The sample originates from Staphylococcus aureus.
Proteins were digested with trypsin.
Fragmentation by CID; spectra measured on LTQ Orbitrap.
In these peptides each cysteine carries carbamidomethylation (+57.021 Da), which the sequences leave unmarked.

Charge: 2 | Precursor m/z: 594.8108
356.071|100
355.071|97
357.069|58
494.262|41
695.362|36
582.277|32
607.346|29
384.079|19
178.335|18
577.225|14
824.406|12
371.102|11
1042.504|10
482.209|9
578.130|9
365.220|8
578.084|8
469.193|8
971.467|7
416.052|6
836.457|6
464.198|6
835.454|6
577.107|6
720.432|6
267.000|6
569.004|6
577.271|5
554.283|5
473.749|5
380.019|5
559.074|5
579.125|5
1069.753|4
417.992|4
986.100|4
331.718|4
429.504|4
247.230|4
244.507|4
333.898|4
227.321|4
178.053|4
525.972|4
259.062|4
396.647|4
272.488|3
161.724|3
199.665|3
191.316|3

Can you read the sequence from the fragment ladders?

The precursor ion at m/z 594.8108 carries charge 2+, so its neutral mass is 1187.607 Da.

y ladder, starting at 19.018 for water plus a proton, read from the C-terminus:
y(n) 365.220: +346.202 = a gap, left open
y(n) 494.262: +129.042 = E
y(n) 607.346: +113.084 = L/I
y(n) 720.432: +113.086 = L/I
y(n) 835.454: +115.022 = D
What is left from the last y ion to MH+: 353.16 = a gap, left open

b ions: N-terminus first, starting mass one proton (1.007):
b(n) 469.193: +468.186 = a gap, left open
b(n) 582.277: +113.084 = L/I
b(n) 695.362: +113.085 = L/I
b(n) 824.406: +129.044 = E
b(n) 971.467: +147.061 = F
b(n) 1042.504: +71.037 = A
From the last b ion to the whole peptide (MH+ - H2O): 128.10 = K

Result: {353.16}DLLEFAK, incomplete where a mass is shown. L is written for L/I.

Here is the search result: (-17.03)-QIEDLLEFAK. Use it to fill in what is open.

(-17.03)-QIE accounts for the 353.16 gap (calc. 353.159).
Its calculated mass is 1187.607 Da, and the precursor gives 1187.607.

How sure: 99%
Peak identities: 494.262 (y4), 695.362 (b6), 582.277 (b5), 607.346 (y5), 824.406 (b7), 1042.504 (b9), 365.220 (y3), 469.193 (b4), 971.467 (b8), 836.457 (y7 isotope), 835.454 (y7), 720.432 (y6), 554.283 (a5), 473.749 (y8-H2O++)